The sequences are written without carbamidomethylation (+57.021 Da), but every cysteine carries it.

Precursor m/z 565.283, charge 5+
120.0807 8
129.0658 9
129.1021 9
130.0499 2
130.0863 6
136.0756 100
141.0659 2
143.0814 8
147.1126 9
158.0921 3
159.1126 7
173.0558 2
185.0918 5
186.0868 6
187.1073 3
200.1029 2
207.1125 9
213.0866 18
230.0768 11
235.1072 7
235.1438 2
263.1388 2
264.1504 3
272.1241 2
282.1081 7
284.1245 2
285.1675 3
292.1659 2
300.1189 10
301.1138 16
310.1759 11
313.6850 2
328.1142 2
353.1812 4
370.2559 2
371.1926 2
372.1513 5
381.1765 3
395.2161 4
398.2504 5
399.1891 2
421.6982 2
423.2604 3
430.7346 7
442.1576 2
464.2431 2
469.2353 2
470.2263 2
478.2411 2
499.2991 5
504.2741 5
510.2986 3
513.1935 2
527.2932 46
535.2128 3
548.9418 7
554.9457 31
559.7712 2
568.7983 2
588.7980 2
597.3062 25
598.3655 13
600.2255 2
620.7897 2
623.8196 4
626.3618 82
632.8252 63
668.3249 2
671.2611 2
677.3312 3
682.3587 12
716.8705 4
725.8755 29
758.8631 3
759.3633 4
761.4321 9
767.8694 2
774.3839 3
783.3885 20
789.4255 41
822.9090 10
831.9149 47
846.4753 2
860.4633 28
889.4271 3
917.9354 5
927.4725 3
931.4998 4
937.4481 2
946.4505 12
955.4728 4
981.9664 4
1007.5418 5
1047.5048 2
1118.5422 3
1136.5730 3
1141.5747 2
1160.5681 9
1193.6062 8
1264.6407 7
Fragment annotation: 147.1126 [y1+]; 310.1759 [y2+]; 423.2604 [y3+]; 1007.5418 [y8+]; 504.2741 [y8++]; 568.7983 [y9++]; 1193.6062 [y10+]; 597.3062 [y10++]; 1264.6407 [y11+]; 632.8252 [y11++]; 682.3587 [y12++]; 725.8755 [y13++]; 783.3885 [y14++]; 831.9149 [y15++]; 554.9457 [y15+++]; 889.4271 [y16++]; 917.9354 [y17++]; 946.4505 [y18++]; 285.1675 [b2+]; 398.2504 [b3+]; 527.2932 [b4+]; 264.1504 [b4++]; 626.3618 [b5+]; 313.6850 [b5++]; 789.4255 [b6+]; 395.2161 [b6++]; 860.4633 [b7+]; 430.7346 [b7++]; 931.4998 [b8+]; 1160.5681 [b11+]; 981.9664 [b19++]; 129.1021 [y1-H2O+]; 130.0863 [y1-NH3+]; 292.1659 [y2-H2O+]; 588.7980 [y10-NH3++]; 623.8196 [y11-H2O++]; 716.8705 [y13-H2O++]; 774.3839 [y14-H2O++]; 822.9090 [y15-H2O++]; 937.4481 [y18-H2O++]; 370.2559 [a3+]; 499.2991 [a4+]; 598.3655 [a5+]; 761.4321 [a6+]; 129.0658 [internal AG]; 143.0814 [internal AA]; 159.1126 [internal SV-CO]; 173.0558 [internal GD]; 185.0918 [internal DP-CO]; 186.0868 [internal AGG]; 187.1073 [internal SV]; 200.1029 [internal AAG]; 207.1125 [internal YA-CO]; 213.0866 [internal DP]; 230.0768 [internal GGD]; 235.1072 [internal YA]; 235.1438 [internal VY-CO]; 263.1388 [internal VY]; 282.1081 [internal PDS-H2O]; 300.1189 [internal PDS]; 301.1138 [internal AGGD]; 328.1142 [internal DPD]; 353.1812 [internal QLE-H2O]; 371.1926 [internal QLE]; 399.1891 [internal PDSV]; 470.2263 [internal PDSVA]; 120.0807 [F immonium]; 136.0756 [Y immonium]
Match: RQLEVYAAGGDPDSVAGEFGRHSLYK
Posterior probability: 99%
Theoretical neutral mass: 2821.3784 Da | Explained intensity: 91% | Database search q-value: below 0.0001 | Source protein: Eukaryotic translation initiation factor 3 subunit L (LOC113496841, A0A7E5VUJ5) | Protein positions: 213-238 | Species: Trichoplusia ni | Neutral mass: 2821.379 Da

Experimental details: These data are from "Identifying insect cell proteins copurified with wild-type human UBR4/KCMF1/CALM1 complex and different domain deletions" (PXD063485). Organism: Trichoplusia ni. Sample conditions: strain: High Five cells; material: purified recombinant human UBR4/KCMF1/CALM1 complex with copurified insect proteins; extract: HisTrap affinity and size-exclusion purification. Cleavage enzyme: trypsin. Spectra were acquired by HCD fragmentation; the instrument was Orbitrap Exploris 480.